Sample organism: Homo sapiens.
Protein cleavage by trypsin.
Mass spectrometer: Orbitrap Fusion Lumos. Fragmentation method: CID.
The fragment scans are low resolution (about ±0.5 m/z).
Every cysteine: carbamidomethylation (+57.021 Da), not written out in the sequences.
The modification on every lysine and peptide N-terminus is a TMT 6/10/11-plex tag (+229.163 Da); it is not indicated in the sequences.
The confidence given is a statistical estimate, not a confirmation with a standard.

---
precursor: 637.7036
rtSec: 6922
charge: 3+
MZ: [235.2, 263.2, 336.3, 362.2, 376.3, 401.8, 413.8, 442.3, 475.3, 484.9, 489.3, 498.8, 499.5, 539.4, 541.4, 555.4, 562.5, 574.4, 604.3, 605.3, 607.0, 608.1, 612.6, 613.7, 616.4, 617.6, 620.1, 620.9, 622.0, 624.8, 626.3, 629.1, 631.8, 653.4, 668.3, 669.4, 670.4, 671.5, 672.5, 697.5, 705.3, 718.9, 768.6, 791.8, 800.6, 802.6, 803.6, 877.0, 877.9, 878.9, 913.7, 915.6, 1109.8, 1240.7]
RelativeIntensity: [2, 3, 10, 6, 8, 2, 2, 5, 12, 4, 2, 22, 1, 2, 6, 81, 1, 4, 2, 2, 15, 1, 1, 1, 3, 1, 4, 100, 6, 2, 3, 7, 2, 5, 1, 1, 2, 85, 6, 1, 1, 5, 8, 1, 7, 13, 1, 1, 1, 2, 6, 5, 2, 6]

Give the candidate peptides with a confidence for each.
QAMHEGLLMPVVK (99%)

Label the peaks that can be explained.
{"y(1)": 376.3, "y(2)": 475.3, "y(3)": 574.4, "y(4)": 671.5, "y(4)^2+": 336.3, "y(5)": 802.6, "y(5)^2+": 401.8, "y(6)": 915.6, "b(6)^2+": 442.3, "b(7)^2+": 498.8, "b(8)": 1109.8, "b(8)^2+": 555.4, "b(9)": 1240.7, "b(9)^2+": 620.9, "b(11)^2+": 718.9, "b(12)^2+": 768.6, "y(4)-H2O": 653.4, "y(4) M+1": 672.5, "y(5) M+1": 803.6}

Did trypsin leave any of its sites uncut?
Missed cleavages: none.

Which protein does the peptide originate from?
DNA polymerase delta catalytic subunit (POLD1, P28340), residues 562 to 574.

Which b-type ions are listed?
b6, b7, b8, b9, b11 and b12.